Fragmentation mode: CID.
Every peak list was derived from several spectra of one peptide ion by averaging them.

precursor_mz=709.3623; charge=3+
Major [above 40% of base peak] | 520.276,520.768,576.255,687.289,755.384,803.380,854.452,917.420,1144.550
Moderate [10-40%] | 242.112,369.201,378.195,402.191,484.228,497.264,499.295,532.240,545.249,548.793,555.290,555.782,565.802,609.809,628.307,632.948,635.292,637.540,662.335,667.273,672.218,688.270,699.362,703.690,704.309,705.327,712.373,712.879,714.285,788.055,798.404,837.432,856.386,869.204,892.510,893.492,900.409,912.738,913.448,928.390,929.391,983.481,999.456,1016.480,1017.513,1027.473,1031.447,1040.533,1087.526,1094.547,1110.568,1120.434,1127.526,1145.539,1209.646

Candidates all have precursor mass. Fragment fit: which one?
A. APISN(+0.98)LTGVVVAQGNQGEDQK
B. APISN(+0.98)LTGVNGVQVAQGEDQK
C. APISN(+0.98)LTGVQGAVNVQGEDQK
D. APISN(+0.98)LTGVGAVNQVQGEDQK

Option C. In terms of matched b and y ions, the counts are 6 for A, 6 for B, 14 for C and 9 for D.

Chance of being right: 99%
Fragment assignments: b4 369.201; y7^2+ 402.191; b5 484.228; y5 576.255; y6-NH3 687.289; prec-NH3^3+ 703.690; y6 704.309; b8 755.384; y7 803.380; b9-NH3 837.432; b9 854.452; y8-NH3 900.409; y8 917.420; y9-NH3 999.456; y9 1016.480; y10 1087.526; b12 1110.568; y11-NH3 1127.526; y11 1144.550; y11 iso1 1145.539; b13 1209.646